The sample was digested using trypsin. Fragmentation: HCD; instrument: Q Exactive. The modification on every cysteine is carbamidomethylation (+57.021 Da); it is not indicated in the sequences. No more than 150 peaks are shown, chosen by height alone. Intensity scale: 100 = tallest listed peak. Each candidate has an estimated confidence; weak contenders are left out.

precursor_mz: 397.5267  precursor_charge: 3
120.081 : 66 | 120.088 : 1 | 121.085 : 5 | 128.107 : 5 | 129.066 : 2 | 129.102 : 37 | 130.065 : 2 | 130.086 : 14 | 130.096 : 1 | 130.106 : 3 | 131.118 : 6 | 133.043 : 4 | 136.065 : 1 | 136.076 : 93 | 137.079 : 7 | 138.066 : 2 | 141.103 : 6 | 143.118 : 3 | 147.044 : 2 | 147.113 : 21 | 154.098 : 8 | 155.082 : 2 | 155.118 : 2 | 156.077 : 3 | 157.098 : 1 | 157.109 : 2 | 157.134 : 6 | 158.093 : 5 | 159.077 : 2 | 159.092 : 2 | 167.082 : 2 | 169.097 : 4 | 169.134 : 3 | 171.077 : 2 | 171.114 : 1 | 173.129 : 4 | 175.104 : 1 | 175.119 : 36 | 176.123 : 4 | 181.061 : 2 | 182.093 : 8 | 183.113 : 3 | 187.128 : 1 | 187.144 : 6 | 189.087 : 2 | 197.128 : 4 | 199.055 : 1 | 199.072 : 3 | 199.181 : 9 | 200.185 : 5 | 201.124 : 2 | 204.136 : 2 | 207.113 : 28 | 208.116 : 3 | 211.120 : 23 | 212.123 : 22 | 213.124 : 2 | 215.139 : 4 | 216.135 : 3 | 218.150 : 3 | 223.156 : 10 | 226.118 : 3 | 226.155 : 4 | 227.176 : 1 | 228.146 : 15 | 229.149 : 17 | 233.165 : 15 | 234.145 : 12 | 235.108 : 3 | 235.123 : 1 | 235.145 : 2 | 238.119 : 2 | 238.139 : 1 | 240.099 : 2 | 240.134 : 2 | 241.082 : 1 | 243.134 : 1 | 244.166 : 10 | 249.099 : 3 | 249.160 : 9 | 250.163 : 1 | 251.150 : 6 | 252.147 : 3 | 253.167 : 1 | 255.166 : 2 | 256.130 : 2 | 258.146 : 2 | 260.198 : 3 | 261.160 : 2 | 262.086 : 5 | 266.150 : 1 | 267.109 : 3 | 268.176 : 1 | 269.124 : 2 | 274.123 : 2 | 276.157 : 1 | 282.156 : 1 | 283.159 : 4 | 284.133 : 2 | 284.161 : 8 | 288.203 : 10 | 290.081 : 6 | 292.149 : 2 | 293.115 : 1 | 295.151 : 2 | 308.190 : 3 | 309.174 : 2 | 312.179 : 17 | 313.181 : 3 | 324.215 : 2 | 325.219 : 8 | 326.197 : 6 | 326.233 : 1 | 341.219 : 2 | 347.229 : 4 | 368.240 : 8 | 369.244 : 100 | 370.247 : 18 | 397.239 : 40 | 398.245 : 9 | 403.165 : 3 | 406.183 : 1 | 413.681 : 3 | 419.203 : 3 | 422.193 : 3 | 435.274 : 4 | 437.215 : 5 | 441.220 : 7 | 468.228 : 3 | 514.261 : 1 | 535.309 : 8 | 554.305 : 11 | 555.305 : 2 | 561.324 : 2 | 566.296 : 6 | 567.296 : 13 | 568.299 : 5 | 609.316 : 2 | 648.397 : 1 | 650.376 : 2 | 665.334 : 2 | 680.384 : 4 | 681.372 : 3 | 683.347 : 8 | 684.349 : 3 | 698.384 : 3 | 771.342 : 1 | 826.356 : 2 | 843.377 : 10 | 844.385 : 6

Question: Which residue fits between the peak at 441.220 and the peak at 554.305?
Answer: For a gap of 113.085, the match is leucine or isoleucine (L/I), with residue mass 113.084.

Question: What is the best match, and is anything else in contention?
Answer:
#1 AYICEIEHR: 99%

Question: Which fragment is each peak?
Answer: y1 (175.119), y2 (312.179), y3 (441.220), y4 (554.305), y5 (683.347), y6 (843.377), y6 2+ (422.193), b2 (235.108), y1-H2O (157.109), y1-NH3 (158.093), y2-NH3 (295.151), y5-H2O (665.334), y6-NH3 (826.356), y6-NH3 2+ (413.681), a2 (207.113), internal ICE (403.165), Imm-C(cam) (133.043), Imm-Y (136.076), Imm-Y iso1 (137.079), y1 iso1 (176.123), a2 iso1 (208.116), y2 iso1 (313.181), y4 iso1 (555.305), y5 iso1 (684.349), y6 iso1 (844.385)

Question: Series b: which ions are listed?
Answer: b2.

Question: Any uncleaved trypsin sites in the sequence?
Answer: None.

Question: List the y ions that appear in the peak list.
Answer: y1, y2, y3, y4, y5 and y6.